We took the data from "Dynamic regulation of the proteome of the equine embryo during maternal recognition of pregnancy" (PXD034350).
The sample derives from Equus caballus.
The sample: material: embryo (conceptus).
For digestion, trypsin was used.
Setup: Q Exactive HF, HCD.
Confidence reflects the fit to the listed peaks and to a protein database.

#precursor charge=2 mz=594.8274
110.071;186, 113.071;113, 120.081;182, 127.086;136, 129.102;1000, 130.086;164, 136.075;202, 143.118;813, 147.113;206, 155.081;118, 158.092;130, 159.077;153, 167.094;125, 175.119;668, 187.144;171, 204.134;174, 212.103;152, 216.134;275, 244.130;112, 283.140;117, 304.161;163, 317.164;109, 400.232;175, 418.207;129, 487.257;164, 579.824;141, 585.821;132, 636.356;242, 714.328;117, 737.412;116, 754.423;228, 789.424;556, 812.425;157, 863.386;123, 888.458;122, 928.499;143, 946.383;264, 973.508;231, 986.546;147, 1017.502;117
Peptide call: [Carbamidomethyl]-SVRPGLSPYR (40%)
Observed mass: 1187.640 Da
Interpreted peaks:
Y immonium: 136.075
y1-NH3: 158.092
y1: 175.119
a2: 216.134
b2: 244.130
b3: 400.232
y3-NH3: 418.207
prec-H2O^2: 585.821
b7: 754.423
y7: 789.424
y8-NH3: 928.499